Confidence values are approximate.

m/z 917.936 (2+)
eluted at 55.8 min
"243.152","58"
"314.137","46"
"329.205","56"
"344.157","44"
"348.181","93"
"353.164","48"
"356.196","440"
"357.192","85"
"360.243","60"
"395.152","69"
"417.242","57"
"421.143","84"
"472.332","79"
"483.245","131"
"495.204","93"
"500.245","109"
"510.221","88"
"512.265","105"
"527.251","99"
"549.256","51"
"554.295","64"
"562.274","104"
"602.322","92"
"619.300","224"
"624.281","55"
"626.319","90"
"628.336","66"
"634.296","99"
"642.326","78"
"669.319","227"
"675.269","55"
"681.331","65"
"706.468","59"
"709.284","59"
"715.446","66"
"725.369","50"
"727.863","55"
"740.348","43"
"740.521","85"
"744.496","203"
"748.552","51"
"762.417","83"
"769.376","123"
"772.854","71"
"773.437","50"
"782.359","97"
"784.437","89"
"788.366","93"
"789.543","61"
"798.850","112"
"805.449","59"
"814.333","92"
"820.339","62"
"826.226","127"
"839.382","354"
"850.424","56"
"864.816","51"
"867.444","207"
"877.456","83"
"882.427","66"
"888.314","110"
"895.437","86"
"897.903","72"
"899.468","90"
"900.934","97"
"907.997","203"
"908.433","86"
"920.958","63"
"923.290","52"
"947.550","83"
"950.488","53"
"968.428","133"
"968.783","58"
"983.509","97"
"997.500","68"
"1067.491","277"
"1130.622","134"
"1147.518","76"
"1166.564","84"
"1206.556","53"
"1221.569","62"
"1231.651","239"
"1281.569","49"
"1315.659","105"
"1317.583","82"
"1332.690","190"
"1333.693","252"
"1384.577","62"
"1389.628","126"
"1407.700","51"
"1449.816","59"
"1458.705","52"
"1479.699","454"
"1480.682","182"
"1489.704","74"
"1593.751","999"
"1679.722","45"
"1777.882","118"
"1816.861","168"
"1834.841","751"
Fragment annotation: {"348.18": "y3+", "562.27": "y5+", "619.30": "y6+", "782.36": "y7+", "839.38": "y8+", "968.43": "y9+", "1067.49": "y10+", "1166.56": "y11+", "1281.57": "y12+", "1479.70": "y14+", "740.35": "y14++", "1593.75": "y15+", "356.20": "b3+", "554.30": "b5+", "669.32": "b6+", "867.44": "b8+", "788.37": "y15-H2O++", "850.42": "b8-NH3+", "512.27": "internal-PTDVV"}
What it could be:
1) (cam)-IANPTDVVEGYGDVSNK - 70%
Precursor neutral mass: 1833.857 Da

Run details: The peptides result from digestion with trypsin. Spectra were acquired on timsTOF Pro.